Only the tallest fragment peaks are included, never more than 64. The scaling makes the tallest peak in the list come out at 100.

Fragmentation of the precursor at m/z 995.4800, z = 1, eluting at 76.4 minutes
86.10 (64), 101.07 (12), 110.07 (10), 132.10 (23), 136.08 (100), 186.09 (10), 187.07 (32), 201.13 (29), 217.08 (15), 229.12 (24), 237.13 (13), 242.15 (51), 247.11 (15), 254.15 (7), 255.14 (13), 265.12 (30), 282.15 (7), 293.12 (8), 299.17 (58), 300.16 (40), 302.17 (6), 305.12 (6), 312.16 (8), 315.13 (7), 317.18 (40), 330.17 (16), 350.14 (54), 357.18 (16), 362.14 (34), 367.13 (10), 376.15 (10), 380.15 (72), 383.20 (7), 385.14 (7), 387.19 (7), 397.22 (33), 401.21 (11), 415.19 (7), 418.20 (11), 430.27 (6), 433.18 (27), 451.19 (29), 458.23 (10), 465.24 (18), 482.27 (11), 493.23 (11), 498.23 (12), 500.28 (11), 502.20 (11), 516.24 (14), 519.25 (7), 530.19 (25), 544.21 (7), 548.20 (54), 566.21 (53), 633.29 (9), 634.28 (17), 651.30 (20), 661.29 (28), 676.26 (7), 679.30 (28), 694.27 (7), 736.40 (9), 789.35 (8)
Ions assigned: immonium L/I at 86.10 | immonium Q at 101.07 | y1+ at 132.10 | immonium Y at 136.08 | int QG at 186.09 | b2+ at 187.07 | int DI-CO at 201.13 | int TD at 217.08 | int DI at 229.12 | int YT-CO at 237.13 | int IQ at 242.15 | int YT-H2O at 247.11 | int YT at 265.12 | int EY at 293.12 | y3-H2O+ at 299.17 | int TDI-H2O at 312.16 | y3+ at 317.18 | int TDI at 330.17 | b3+ at 350.14 | int DIQ at 357.18 | int YTD-H2O at 362.14 | int YTD at 380.15 | y4+ at 430.27 | b4-H2O+ at 433.18 | b4+ at 451.19 | int TDIQ at 458.23 | int YTDI at 493.23 | b5-H2O+ at 548.20 | b5+ at 566.21 | a6+ at 651.30 | b6-H2O+ at 661.29 | b6+ at 679.30 | b7-H2O+ at 789.35
Possible identities:
  GEYTDIQGL	99%
Modifications: none; Formula: C43H66N10O17; Calculated mass: 994.4607 Da; Precursor mass error: +12.0 ppm; Protein: MORN repeat-containing protein 2 (MORN2, Q502X0); Position in protein: 51-59; Protein's organism: Homo sapiens; Neutral mass: 994.473 Da; Residues the ladder does not order: G1-E2, Q7-G8

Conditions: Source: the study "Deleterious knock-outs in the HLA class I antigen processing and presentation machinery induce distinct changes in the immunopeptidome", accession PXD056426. The analysed material came from Homo sapiens. Keep in mind that nobody digested this sample with a protease before measuring it. MS instrument: Q Exactive HF | fragmentation: HCD.